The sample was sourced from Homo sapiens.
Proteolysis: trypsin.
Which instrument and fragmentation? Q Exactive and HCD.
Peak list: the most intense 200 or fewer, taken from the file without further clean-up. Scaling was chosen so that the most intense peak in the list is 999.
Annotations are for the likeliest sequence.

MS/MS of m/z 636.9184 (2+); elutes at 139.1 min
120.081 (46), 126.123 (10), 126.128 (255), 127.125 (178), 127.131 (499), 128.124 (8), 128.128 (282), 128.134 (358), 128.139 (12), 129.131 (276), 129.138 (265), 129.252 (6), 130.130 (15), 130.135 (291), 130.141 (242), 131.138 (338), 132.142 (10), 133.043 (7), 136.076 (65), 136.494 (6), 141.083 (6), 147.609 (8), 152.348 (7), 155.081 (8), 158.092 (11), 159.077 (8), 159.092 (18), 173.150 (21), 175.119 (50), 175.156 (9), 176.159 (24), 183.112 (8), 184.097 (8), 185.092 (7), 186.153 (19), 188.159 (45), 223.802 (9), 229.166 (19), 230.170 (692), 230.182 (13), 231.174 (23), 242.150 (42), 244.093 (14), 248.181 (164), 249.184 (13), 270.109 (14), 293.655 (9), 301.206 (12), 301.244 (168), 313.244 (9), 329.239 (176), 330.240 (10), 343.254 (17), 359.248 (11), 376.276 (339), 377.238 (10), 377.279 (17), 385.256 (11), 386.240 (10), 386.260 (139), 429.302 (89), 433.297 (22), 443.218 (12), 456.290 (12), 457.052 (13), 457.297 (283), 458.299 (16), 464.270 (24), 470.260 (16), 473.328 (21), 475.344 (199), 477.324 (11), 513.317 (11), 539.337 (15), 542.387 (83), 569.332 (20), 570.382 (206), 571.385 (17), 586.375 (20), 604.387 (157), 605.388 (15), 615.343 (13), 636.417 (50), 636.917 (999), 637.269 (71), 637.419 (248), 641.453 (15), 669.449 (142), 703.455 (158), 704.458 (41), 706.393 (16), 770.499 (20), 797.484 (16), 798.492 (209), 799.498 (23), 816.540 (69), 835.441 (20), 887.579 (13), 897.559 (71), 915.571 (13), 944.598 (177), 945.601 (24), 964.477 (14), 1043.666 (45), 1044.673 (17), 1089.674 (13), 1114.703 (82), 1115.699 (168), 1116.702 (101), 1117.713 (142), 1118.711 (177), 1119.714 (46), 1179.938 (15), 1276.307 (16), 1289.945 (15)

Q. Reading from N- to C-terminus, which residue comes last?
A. It is lysine (K).

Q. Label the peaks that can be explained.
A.
| m/z | ion |
|---|---|
| 636.917 | parent++ |
| 230.170 | whole tag |
| 127.131 | tag reporter |
| 128.134 | tag reporter |
| 376.276 | y1 |
| 131.138 | tag reporter |
| 130.135 | tag reporter |
| 457.297 | b3 |
| 128.128 | tag reporter |
| 129.131 | tag reporter |
| 129.138 | tag reporter |
| 126.128 | tag reporter |
| 637.419 | parent++ isotope |
| 130.141 | tag reporter |
| 798.492 | b6 |
| 570.382 | b4 |
| 475.344 | y2 |
| 127.125 | tag reporter |
| 944.598 | y7 |
| 329.239 | b1 |
| 301.244 | a1 |
| 703.455 | y4 |
| 604.387 | y3 |
| 669.449 | b5 |
| 386.260 | b2 |
| 429.302 | a3 |
| 542.387 | a4 |
| 897.559 | b7 |
| 816.540 | y5 |
| 242.150 | int. GAI |
| 704.458 | y4 isotope |
| 945.601 | y7 isotope |
| 231.174 | whole tag isotope |
| 799.498 | b6 isotope |
| 586.375 | y3-H2O |
| 770.499 | a6 |
| 377.279 | y1 isotope |
| 571.385 | b4 isotope |
| 458.299 | b3 isotope |
| 130.130 | tag reporter |
| 605.388 | y3 isotope |
| 641.453 | a5 |
| 887.579 | y6 |
| 128.139 | tag reporter |
| 359.248 | y1-NH3 |
| 126.123 | tag reporter |
| 132.142 | tag reporter isotope |
| 330.240 | b1 isotope |
| 128.124 | tag reporter |

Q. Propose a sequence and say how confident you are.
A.
- [+229.1629]-VGAIVEVK[+229.1629], 99%

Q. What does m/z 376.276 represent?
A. m/z 376.276 = y1; the last residue (K), charge 1+.

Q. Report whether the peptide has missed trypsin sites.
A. No, none.

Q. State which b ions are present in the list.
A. b1, b2, b3, b4, b5, b6 and b7.